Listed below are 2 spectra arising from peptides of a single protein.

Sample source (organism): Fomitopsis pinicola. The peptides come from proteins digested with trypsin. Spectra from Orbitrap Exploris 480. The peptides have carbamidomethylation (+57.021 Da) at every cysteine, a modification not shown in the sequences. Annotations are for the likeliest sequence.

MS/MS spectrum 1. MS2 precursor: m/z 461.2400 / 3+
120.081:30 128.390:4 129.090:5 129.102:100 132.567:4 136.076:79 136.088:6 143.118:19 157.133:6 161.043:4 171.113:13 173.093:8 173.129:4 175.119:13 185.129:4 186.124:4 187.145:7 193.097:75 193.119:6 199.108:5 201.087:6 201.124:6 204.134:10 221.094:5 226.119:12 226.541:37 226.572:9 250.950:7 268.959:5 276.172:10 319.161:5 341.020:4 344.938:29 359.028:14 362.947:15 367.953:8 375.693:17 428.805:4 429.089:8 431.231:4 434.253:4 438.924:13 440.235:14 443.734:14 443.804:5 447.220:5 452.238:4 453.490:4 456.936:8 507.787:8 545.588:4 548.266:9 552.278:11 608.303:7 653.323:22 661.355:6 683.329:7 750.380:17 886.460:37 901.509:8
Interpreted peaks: 204.134 y2 +GK | 319.161 y3 +D | 447.220 y4 +Q | 548.266 y5 +T | 661.355 y6 +L | 886.460 y8 +PQ | 443.734 y8++ | 507.787 y9++ +K | 221.094 b2 +GY | 129.102 y1-H2O | 186.124 y2-H2O | 193.097 a2 | 120.081 immonium F | 136.076 immonium Y
Best candidate: GYFKPQLTQDGK
Probability correct: 99%

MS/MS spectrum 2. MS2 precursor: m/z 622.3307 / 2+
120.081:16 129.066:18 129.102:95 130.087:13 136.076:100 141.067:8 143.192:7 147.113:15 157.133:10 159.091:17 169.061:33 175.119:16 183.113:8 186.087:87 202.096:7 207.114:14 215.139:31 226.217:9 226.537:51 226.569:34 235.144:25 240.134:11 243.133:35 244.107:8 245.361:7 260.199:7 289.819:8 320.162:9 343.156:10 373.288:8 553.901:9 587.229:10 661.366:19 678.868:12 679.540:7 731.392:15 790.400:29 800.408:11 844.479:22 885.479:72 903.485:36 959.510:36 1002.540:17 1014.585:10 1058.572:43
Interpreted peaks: 147.113 y1 +K | 260.199 y2 +L | 731.392 y6 | 844.479 y7 +L | 959.510 y8 +D | 1058.572 y9 +V | 186.087 b2 +GQ | 129.102 y1-H2O | 130.087 y1-NH3 | 169.061 b2-NH3
Best candidate: GQVDLDNEILK
Probability correct: 99%

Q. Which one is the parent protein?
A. valine--tRNA ligase (FOMPIDRAFT_1153714, S8DM94, Fomitopsis schrenkii).

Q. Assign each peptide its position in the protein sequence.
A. GYFKPQLTQDGK (22-33), GQVDLDNEILK (893-903).

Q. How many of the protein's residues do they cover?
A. The sequence coverage is 23 of 964 residues, equal to 2%.